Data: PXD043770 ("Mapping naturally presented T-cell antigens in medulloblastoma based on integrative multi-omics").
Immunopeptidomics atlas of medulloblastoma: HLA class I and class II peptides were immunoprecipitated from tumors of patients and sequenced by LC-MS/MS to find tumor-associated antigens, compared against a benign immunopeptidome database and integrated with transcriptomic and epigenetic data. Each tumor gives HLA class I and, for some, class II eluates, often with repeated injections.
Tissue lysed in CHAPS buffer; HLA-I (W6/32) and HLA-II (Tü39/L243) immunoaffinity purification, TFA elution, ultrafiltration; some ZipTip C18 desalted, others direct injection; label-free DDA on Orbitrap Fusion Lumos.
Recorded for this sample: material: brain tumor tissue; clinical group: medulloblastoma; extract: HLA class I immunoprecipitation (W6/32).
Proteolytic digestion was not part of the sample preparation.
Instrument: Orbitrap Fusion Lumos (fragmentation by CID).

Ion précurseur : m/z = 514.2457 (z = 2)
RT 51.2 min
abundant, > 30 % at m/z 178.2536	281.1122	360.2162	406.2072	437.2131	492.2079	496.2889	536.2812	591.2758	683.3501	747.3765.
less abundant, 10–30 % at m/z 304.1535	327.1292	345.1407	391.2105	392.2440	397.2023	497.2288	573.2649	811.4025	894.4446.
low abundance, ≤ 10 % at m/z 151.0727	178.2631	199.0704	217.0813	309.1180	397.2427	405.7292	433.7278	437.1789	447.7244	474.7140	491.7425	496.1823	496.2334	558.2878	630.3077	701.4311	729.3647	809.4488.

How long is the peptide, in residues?
Peptide length = 8 residues.

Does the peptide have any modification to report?
None.

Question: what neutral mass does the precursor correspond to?
1026.477 Da, which is the difference m/z − 1.00728 multiplied by 2.

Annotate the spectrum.
mz,ion
281.1122,y(2)
437.2131,y(3)
536.2812,y(4)
683.3501,y(5)
811.4025,y(6)
406.2072,y(6) 2+
217.0813,b(2)
345.1407,b(3)
492.2079,b(4)
591.2758,b(5)
747.3765,b(6)
894.4446,b(7)
447.7244,b(7) 2+
397.2023,y(6)-H2O 2+
199.0704,b(2)-H2O
327.1292,b(3)-H2O
573.2649,b(5)-H2O
729.3647,b(6)-H2O

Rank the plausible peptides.
DTQFVRFD
P(correct): 99%
Next best: none

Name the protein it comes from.
HLA class I histocompatibility antigen, A alpha chain (HLA-A, P04439), residues 54 to 61 (other genes whose proteins hold it: 5).

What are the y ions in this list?
y2, y3, y4, y5 and y6.

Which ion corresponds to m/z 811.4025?
What appears at m/z 811.4025 is y(6), namely the last 6 residues (QFVRFD), charge 1+.

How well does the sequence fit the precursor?
Error -0.2 ppm vs. calculated m/z 514.2458.